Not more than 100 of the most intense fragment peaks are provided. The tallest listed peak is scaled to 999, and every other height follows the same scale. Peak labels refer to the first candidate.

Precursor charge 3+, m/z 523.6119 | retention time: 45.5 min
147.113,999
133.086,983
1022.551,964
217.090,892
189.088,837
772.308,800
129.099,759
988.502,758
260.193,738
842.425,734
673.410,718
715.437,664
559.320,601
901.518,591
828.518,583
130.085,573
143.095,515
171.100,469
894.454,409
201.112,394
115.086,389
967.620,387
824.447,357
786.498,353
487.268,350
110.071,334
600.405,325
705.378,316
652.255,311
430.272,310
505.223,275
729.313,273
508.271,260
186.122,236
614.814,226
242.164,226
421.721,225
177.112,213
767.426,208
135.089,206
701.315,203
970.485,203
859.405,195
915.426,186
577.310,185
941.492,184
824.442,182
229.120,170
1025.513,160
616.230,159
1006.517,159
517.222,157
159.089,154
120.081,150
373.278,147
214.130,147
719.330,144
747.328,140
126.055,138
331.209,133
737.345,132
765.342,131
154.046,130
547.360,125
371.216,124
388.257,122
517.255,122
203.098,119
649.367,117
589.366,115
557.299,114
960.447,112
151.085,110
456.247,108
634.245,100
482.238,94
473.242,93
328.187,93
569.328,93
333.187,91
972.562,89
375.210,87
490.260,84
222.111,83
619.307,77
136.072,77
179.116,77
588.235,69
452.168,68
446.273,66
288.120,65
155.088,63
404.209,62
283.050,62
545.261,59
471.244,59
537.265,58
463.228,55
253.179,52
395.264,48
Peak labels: 333.187 y3 +ASR; 446.273 y4 +I; 577.310 y5 +M; 705.378 y6 +Q; 842.425 y7 +H; 421.721 y7++; 941.492 y8 +V; 471.244 y8++; 557.299 y10++ +AT; 614.814 y11++ +D; 456.247 b5; 1025.513 y9-NH3; 110.071 imm. H
Rank 1: LGAVDATVHQMIASR, fairly confident
Mods: none | Theoretical neutral mass: 1567.8141 Da | Precursor mass error: -0.1 ppm | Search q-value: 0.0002 | Precursor neutral mass: 1567.814 Da | Stretches of unproven order: L1-V4, A6-T7, A13-R15

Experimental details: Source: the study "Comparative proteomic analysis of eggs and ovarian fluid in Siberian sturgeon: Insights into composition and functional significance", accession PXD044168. Taxonomy: Acipenser baerii. Peptides were produced with trypsin as the protease. Mass spectrometer used: Orbitrap Exploris 480.